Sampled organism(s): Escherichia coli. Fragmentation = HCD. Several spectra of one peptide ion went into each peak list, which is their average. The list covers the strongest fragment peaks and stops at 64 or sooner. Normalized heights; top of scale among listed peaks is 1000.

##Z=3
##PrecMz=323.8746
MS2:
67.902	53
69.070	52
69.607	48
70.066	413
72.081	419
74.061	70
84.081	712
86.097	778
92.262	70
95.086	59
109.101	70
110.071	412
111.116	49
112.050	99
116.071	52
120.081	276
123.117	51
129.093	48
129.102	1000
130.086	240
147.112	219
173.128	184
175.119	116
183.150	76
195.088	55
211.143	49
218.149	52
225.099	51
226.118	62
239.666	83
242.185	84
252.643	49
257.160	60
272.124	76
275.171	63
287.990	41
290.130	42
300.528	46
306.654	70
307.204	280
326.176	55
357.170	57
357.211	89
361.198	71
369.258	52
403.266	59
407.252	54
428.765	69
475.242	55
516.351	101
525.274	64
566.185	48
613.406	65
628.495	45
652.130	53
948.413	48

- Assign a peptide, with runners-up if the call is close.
  LKDPLKQK - firm

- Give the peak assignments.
  m/z 147.11: y1
m/z 74.06: y1^2
m/z 275.17: y2
m/z 403.27: y3
m/z 516.35: y4
m/z 613.41: y5
m/z 307.20: y5^2
m/z 428.77: y7^2
m/z 242.19: b2
m/z 357.21: b3
m/z 129.10: y1-18
m/z 130.09: y1-17
m/z 257.16: y2-18
m/z 326.18: int. DPL
m/z 70.07: immonium P
m/z 84.08: immonium K-17
m/z 86.10: immonium L/I

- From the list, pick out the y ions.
  y1, y2, y3, y4, y5 and y7.

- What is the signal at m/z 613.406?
  The m/z 613.406 peak is y5, meaning the last 5 residues (PLKQK), charge 1+.

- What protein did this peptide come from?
  Peptide chain release factor RF3 (prfC, P0A7I4), residues 403 to 410.

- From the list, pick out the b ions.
  b2 and b3.